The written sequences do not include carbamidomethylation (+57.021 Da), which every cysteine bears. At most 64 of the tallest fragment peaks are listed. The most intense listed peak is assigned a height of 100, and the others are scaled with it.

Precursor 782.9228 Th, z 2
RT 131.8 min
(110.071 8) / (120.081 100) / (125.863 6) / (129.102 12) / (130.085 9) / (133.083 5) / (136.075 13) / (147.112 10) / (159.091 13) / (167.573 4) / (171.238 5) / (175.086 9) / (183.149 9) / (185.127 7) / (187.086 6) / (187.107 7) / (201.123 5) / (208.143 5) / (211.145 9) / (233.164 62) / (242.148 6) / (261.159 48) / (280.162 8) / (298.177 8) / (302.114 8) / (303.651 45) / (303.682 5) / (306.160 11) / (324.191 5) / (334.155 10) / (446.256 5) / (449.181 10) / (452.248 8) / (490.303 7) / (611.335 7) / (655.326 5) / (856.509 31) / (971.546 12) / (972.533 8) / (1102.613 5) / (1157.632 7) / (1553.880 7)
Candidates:
#1 FLFWDPSLLEAVK: 0.99
Mods: none
Theoretical neutral mass: 1563.8337 Da
Explained intensity: 66%
Bonds covered: 6 of 12
Protein: Phospholipid-transporting ATPase ID (ATP8B2, P98198)
Position in protein: 465-477
Species: Homo sapiens
Measured neutral mass: 1563.831 Da
Marked peaks:
* 120.081 = imm F
* 129.102 = y1-H2O
* 130.085 = y1-NH3
* 147.112 = y1
* 159.091 = imm W
* 201.123 = SL internal
* 233.164 = a2
* 261.159 = b2
* 280.162 = PSL-H2O internal
* 298.177 = PSL internal
* 302.114 = WD internal
* 306.160 = FW-CO internal
* 334.155 = FW internal
* 446.256 = y4
* 449.181 = FWD internal
* 611.335 = PSLLEA internal
* 856.509 = y8
* 971.546 = y9
* 1157.632 = y10

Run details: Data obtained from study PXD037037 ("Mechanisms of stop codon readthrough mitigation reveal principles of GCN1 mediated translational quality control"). The study covers Caenorhabditis elegans and Homo sapiens. Enzyme: trypsin. Instrument and fragmentation method: Q Exactive HF, HCD.